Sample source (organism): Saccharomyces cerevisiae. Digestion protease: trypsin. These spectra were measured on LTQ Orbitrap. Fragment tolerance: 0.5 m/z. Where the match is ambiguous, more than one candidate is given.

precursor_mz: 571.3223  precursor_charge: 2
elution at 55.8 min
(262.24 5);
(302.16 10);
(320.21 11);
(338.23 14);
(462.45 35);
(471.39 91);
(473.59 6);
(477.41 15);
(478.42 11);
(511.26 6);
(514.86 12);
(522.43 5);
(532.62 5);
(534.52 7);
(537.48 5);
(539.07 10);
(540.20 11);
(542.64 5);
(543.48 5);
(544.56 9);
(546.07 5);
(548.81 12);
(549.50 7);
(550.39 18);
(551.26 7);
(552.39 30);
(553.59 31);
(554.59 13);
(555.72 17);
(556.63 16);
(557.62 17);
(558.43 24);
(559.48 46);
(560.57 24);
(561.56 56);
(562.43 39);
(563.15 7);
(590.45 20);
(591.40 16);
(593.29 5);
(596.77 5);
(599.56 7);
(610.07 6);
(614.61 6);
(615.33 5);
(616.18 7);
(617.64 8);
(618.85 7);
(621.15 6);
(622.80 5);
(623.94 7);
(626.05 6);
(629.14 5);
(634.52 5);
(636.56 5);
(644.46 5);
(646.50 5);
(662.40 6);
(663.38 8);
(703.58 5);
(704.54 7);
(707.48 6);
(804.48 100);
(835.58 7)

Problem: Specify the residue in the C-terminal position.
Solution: Lysine (K).

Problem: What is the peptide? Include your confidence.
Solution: LSHPNIVSFK
Confidence: high
Could also be: none found

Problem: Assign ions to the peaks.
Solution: 593.29 y5+, 707.48 y6+ +N, 804.48 y7+ +P, 471.39 y8++ +H, 514.86 y9++ +S, 338.23 b3+ +LSH, 662.40 b6+ +PNI, 320.21 b3-H2O+, 644.46 b6-H2O+

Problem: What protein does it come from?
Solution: Calcium/calmodulin-dependent protein kinase II (CMK2, P22517), residues 103 to 112.